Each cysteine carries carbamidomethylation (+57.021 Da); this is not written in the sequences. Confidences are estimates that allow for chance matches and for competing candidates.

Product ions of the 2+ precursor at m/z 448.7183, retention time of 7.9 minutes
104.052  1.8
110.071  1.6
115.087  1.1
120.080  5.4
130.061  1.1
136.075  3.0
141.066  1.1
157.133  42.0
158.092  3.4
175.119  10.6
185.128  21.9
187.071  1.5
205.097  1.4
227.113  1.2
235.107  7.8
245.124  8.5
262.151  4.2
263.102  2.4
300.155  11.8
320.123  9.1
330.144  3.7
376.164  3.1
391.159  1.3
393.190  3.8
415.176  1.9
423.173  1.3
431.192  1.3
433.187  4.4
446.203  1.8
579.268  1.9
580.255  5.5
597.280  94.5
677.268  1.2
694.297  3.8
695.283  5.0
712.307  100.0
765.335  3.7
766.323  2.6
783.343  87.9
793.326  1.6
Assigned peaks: 175.119 is y1 | 262.151 is y2 | 393.190 is y3 | 597.280 is y5 | 712.307 is y6 | 783.343 is y7 | 185.128 is b2 | 300.155 is b3 | 158.092 is y1-NH3 | 245.124 is y2-NH3 | 376.164 is y3-NH3 | 433.187 is y4-NH3 | 579.268 is y5-H2O | 580.255 is y5-NH3 | 694.297 is y6-H2O | 695.283 is y6-NH3 | 765.335 is y7-H2O | 766.323 is y7-NH3 | 157.133 is a2 | 187.071 is internal AD | 205.097 is internal FG | 235.107 is internal DF-CO | 263.102 is internal DF | 320.123 is internal DFG | 391.159 is internal ADFG | 104.052 is imm M | 120.080 is imm F
Leading candidate: IADFGMSR (0.99)
Mods: none
Calculated mass: 895.4222 Da
Precursor error: -0.2 ppm
Measured neutral mass: 895.422 Da
Residues the ladder does not order: F4-G5

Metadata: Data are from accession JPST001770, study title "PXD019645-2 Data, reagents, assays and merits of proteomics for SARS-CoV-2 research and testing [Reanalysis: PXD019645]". Proteolytic enzyme: trypsin. The mass spectrometer was Orbitrap Fusion Lumos.